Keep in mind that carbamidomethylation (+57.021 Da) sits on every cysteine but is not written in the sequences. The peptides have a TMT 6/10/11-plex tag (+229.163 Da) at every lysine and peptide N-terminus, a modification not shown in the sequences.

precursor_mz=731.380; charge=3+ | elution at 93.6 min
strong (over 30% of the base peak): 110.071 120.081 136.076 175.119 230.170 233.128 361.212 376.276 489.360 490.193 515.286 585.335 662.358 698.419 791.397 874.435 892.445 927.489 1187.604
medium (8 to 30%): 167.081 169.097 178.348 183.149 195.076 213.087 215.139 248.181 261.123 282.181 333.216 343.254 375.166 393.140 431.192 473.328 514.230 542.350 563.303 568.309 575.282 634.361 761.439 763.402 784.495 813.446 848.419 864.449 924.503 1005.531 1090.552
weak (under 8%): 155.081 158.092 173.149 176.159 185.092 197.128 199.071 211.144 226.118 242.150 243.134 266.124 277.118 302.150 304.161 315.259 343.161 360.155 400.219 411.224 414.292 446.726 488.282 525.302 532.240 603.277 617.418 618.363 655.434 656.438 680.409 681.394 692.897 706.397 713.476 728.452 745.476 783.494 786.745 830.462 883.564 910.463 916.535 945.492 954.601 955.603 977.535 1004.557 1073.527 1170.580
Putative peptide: MPGFETIPYNDLPALER
Certainty: 0.99
PTMs: only the fixed ones; Molecular formula: C97[13C]4H155N22[15N]O29S; Matched intensity: 71%; From protein: Ornithine aminotransferase, mitochondrial (Oat, P29758); Protein positions: 201-217; Protein's organism: Mus musculus; Precursor neutral mass: 2191.118 Da; Specificity: one end was not made by the enzyme; Order taken from the database: P2-G3, A14-L15
Labelled peaks: Imm-F at 120.081, Imm-Y at 136.076, internal-PG at 155.081, y1-17 at 158.092, internal-PA at 169.097, y1 at 175.119, internal-IP-28 at 183.149, internal-TI-18 at 197.128, internal-IP at 211.144, internal-TI at 215.139, intact tag at 230.170, internal-PY-28 at 233.128, internal-LE at 243.134, internal-PY at 261.123, internal-FE at 277.118, internal-LPA at 282.181, internal-PGF at 302.150, y2 at 304.161, a1 at 333.216, internal-NDL at 343.161, b1 at 361.212, internal-PYN at 375.166, internal-YND at 393.140, y3-17 at 400.219, internal-PALE at 411.224, internal-PGFE at 431.192, y4 at 488.282, internal-PYND at 490.193, b3 at 515.286, internal-PGFET at 532.240, y5-17 at 568.309, y5 at 585.335, internal-PYNDL at 603.277, a4 at 634.361, b4 at 662.358, y6-18 at 680.409, y6-17 at 681.394, y6 at 698.419, a5 at 763.402, b5 at 791.397, y7 at 813.446, a6 at 864.449, b6-18 at 874.435, b6 at 892.445, y8-17 at 910.463, y8 at 927.489, a7 at 977.535, b7 at 1005.531, y9-17 at 1073.527, y9 at 1090.552, y10-17 at 1170.580, y10 at 1187.604

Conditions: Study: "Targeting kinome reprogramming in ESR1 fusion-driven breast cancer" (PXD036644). Species listed for the study: Homo sapiens and Mus musculus. Conditions of this sample: material: patient-derived xenograft tumor; clinical group: ER-positive breast cancer; fraction: 05. The protease used was trypsin. Instrument: LTQ Orbitrap (fragmentation by HCD).